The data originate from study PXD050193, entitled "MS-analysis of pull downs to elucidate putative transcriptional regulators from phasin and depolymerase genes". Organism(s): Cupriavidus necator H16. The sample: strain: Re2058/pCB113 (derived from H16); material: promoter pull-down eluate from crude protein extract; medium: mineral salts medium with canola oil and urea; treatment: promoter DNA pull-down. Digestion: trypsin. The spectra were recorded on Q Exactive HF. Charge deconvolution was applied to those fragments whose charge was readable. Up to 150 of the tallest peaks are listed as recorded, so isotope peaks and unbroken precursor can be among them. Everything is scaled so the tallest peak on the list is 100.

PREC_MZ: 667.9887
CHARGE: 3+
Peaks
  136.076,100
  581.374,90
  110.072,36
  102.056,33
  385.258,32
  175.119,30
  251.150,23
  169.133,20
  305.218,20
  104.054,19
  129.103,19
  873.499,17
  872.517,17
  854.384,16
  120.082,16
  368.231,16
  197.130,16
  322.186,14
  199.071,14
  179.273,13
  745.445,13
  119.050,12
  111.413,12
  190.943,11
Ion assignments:
* 175.119 = y1+
* 385.258 = y3+
* 581.374 = y5+
* 251.150 = b2+
* 322.186 = b3+
* 854.384 = b9+
* 368.231 = y3-NH3+
* 169.133 = PV-CO internal
* 197.130 = PV internal
* 102.056 = E immonium
* 104.054 = M immonium
* 110.072 = H immonium
* 136.076 = Y immonium
Match: HLAGMASEGM(+15.99)EGAYPVPLR
How sure: 85%
Other possibilities: HLAGM(+15.99)ASEGMEGAYPVPLR 5%
Mods: oxidation on M10
Elemental formula: C86H136N24O27S2
Calculated mass: 2000.9448 Da
Precursor mass error: -0.3 ppm
Intensity explained: 73%
Bonds covered: 6 of 18
Species: Cupriavidus necator
Measured neutral mass: 2000.944 Da